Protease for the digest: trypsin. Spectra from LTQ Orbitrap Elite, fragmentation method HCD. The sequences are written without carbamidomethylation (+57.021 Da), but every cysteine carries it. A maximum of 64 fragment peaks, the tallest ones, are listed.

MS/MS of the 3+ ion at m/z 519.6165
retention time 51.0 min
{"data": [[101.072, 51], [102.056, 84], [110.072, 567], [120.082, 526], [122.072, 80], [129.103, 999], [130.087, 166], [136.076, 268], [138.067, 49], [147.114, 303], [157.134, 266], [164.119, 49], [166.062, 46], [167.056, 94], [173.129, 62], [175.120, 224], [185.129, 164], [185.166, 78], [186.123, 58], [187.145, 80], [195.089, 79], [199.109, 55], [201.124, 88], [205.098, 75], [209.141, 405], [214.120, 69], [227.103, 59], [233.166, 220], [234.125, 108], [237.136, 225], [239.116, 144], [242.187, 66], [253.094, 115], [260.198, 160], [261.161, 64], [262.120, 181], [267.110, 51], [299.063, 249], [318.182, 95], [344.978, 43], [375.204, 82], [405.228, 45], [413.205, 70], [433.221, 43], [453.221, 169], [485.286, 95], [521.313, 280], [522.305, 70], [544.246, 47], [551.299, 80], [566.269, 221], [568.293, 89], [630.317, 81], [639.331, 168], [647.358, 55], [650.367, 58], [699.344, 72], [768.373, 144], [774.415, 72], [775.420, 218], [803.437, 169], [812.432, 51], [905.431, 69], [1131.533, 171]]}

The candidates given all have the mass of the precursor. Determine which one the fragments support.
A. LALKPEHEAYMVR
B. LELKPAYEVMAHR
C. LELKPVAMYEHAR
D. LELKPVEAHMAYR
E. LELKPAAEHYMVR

Chosen: A (LALKPEHEAYMVR).

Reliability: high
Peak assignments:
110.072 → Imm-H
136.076 → Imm-Y
157.134 → a2+
175.120 → y1+
566.269 → y9++
1131.533 → y9+
453.221 → y7++
639.331 → y5+
185.129 → b2+
768.373 → y6+
568.293 → y4+
102.056 → Imm-E
630.317 → y10++
905.431 → y7+
405.228 → y3+